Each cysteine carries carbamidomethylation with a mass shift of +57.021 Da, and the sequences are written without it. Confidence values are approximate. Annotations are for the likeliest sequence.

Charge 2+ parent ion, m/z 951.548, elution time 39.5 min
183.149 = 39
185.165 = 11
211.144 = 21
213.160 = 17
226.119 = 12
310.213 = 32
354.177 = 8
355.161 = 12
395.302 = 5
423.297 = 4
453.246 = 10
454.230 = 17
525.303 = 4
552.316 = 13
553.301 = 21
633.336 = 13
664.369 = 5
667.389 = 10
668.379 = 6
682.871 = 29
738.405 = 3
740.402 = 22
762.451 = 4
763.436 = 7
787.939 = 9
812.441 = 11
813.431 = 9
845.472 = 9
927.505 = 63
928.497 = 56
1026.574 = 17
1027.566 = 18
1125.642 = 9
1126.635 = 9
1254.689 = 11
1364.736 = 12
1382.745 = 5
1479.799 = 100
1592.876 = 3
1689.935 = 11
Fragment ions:
667.389 y6
927.505 y8 +PY
1026.574 y9 +V
1125.642 y10 +V
1254.689 y11 +Q(deam)
1382.745 y12 +Q
1479.799 y13 +P
740.402 y13++
1592.876 y14 +I
1689.935 y15 +P
845.472 y15++
213.160 b2 +VL
310.213 b3 +P
423.297 b4 +I
813.431 y7-NH3
185.165 a2
395.302 a4
183.149 int(LP-CO)
211.144 int(LP)
226.119 int(PQ)
355.161 int(PQQ(deam))
454.230 int(PQQ(deam)V)
553.301 int(PQQ(deam)VV)
664.369 int(PIPQQ(deam)V)
Top candidate: VLPIPQQ(deam)VVPYPQRAVP (confidence 0.90); or VLPIPQ(deam)QVVPYPQRAVP (confidence 0.05)
These differ only in where the modification sits.
Molecular formula: C90H144N22O23
Monoisotopic mass: 1901.0775 Da
Explained intensity: 69%
Bond coverage: 9 of 16
Measured neutral mass: 1901.081 Da

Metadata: The sample analysed here came from Homo sapiens. Dissociation method: HCD.